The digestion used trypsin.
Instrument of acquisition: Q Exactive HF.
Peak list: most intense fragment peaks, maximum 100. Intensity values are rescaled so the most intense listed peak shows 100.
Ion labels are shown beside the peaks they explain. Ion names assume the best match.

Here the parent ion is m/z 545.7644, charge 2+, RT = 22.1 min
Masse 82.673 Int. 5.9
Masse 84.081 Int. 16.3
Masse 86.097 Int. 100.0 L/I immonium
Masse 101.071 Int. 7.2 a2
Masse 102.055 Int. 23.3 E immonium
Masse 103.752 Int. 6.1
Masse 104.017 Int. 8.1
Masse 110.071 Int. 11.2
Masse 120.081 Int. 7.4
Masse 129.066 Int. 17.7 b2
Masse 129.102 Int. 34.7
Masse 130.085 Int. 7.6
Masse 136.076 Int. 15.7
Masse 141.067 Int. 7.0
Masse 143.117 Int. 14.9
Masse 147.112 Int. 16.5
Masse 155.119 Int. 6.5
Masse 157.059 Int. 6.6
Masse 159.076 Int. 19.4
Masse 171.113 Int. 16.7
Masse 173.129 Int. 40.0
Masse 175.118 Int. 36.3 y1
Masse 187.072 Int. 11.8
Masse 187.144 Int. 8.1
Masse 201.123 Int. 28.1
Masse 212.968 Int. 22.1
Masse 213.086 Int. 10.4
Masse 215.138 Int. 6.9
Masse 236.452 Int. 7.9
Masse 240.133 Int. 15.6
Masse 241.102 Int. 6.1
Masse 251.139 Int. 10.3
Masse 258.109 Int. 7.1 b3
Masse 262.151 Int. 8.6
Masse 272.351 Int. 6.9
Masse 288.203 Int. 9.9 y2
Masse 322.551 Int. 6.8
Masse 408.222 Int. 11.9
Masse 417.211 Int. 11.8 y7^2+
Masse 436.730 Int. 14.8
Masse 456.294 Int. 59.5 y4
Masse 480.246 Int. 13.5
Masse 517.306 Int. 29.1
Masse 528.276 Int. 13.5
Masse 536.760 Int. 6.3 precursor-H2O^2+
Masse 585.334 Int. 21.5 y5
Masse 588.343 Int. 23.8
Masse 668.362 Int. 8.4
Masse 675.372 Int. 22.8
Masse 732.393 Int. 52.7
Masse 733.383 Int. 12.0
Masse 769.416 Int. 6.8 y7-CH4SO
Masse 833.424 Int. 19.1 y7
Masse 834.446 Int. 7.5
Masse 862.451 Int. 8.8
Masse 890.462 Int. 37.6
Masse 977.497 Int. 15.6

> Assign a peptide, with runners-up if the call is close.
AGETM[+15.9949]EPALR
Confidence: secure
Probably mixed in: LSGTGSAGATIR, 2+, precursor 545.80. Ions: b2 at 201.123 | y5 at 517.306 | y6 at 588.343 | y10 at 890.462 | y11 at 977.497